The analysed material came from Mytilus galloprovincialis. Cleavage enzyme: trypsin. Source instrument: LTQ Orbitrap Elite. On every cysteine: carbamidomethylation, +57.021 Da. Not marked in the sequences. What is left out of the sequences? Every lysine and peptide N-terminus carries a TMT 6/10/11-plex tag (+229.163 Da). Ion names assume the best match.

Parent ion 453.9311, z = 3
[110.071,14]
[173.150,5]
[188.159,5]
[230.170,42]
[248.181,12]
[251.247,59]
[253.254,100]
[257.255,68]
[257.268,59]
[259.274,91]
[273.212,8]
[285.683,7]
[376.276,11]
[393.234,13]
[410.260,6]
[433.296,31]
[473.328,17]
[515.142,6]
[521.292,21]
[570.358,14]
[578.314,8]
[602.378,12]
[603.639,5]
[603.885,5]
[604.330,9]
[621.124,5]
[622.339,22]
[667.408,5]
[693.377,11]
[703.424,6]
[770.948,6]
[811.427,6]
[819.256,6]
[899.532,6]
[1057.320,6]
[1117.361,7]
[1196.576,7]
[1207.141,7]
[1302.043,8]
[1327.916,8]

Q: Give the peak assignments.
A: imm(H) = 110.071, tag ion = 230.170, y3^2+ = 285.683, y1 = 376.276, b1 = 393.234, y2 = 433.296, b2 = 521.292, y3 = 570.358, b3-18 = 604.330, b3 = 622.339, y4 = 667.408, b4 = 693.377

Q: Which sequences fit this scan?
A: YQTAPHGK
Confidence: high

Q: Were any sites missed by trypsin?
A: No, none.

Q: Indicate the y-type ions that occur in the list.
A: y1, y2, y3 and y4.

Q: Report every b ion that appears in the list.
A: b1, b2, b3 and b4.

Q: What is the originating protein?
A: Solute carrier family 25 (Mitochondrial carnitine/acylcarnitine transporter), member 20/29 (MGAL_10B029202, A0A8B6DIR2), residues 234 to 241.